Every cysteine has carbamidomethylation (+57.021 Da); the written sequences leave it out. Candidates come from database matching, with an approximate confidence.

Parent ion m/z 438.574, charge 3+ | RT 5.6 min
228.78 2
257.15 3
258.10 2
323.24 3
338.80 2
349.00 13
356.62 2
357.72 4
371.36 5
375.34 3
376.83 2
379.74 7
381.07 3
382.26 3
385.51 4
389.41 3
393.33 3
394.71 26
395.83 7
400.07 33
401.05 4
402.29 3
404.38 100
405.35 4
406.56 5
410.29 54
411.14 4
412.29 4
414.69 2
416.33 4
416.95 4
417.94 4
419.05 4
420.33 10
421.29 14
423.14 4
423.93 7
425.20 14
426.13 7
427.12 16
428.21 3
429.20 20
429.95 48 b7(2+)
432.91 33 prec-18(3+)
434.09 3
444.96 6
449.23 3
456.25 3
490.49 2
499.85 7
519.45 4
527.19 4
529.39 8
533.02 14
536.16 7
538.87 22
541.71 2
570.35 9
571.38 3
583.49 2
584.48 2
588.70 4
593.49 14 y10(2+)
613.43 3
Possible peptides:
* KKTLEEEAKTH (fairly confident, 90%)
Mods: none
Formula: C56H96N16O20
Calculated mass: 1312.6987 Da
Matched intensity: 15%
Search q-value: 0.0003
Protein match: Myosin-9 (MYH9, P35579)
Position in protein: 1173-1183
Neutral mass: 1312.700 Da
Specificity: one end was not made by the enzyme

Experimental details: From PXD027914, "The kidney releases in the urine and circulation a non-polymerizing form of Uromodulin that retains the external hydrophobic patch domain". Source species: Homo sapiens. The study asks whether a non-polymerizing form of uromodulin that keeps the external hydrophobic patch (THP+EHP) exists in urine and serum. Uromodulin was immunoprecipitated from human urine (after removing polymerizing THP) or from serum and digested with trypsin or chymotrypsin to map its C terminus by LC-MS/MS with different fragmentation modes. The digest was prepared with chymotrypsin. Fragmentation | CID. Fragment m/z values are accurate only to about 0.5.